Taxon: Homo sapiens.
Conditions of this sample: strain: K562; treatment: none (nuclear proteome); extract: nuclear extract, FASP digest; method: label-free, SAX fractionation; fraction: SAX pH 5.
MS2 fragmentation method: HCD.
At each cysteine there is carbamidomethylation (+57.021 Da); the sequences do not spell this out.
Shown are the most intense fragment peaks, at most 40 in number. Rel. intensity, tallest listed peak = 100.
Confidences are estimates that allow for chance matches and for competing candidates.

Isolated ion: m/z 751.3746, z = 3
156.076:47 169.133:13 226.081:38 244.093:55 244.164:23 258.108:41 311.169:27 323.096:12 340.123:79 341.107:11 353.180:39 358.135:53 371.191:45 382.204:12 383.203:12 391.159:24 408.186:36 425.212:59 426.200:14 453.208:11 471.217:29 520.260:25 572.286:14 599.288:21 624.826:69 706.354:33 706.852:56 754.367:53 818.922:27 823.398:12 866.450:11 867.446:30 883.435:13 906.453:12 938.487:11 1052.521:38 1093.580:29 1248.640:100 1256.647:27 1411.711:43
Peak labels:
- 156.076: y(1) +H
- 383.203: y(3) +NI
- 520.260: y(4) +H
- 754.367: y(6) +SF
- 867.446: y(7) +I
- 938.487: y(8) +A
- 1052.521: y(9) +N
- 1248.640: y(11) +PV
- 624.826: y(11)^2+
- 1411.711: y(12) +Y
- 706.354: y(12)^2+
- 244.093: b(2) +EN
- 358.135: b(3) +N
- 471.217: b(4) +I
- 226.081: b(2)-H2O
- 340.123: b(3)-H2O
- 341.107: b(3)-NH3
- 453.208: b(4)-H2O
- 823.398: b(7)-H2O
- 258.108: internal EQ
- 311.169: internal PVN
- 353.180: internal IEQ-H2O
- 371.191: internal IEQ
- 382.204: internal PVNA
- 706.852: y(12)^2+ iso1
Top hit: ENNIEQIYPVNAISFHNIH (99%)
Formula: C101H150N28O31
Theoretical neutral mass: 2251.1022 Da
Matched intensity: 74%
Bonds covered: 12 of 18
Neutral mass: 2251.102 Da